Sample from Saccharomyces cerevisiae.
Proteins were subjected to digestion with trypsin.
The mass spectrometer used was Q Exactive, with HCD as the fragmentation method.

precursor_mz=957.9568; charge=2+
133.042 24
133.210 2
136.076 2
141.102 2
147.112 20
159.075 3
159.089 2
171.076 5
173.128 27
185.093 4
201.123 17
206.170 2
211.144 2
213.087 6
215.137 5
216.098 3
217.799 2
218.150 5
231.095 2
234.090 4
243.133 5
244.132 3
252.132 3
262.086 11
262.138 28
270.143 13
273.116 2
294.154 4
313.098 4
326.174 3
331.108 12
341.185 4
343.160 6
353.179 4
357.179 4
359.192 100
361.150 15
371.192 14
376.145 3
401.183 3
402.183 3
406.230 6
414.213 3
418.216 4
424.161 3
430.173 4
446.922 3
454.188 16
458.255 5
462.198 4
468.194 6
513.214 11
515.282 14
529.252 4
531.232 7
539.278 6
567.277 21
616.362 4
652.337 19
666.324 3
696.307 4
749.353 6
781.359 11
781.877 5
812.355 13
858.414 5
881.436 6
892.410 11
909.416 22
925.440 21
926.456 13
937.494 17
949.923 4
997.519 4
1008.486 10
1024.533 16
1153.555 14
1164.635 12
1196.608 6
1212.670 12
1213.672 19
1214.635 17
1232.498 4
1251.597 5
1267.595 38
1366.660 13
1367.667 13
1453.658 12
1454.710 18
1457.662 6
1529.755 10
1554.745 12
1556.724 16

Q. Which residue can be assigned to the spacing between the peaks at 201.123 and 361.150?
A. The separation is 160.027, consistent with cysteine (C) with carbamidomethylation at residue mass 160.031.

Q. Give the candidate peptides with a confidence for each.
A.
  SLC[+57.0215]TSVNEVIC[+57.0215]HGVPDK (99%)

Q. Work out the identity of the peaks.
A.
147.112  y1
262.138  y2
359.192  y3
458.255  y4
515.282  y5
652.337  y6
812.355  y7
925.440  y8
1024.533  y9
1153.555  y10
1267.595  y11
1366.660  y12
1554.745  y14
201.123  b2
361.150  b3
462.198  b4
1457.662  b13
1556.724  b14
244.132  y2-H2O
341.185  y3-H2O
531.232  b5-H2O
173.128  a2
213.087  PD internal
234.090  C[+57.0215]T-CO internal
262.086  C[+57.0215]T internal
294.154  HGV internal
343.160  VNE internal
133.042  immonium C(cam)
1367.667  y12 13C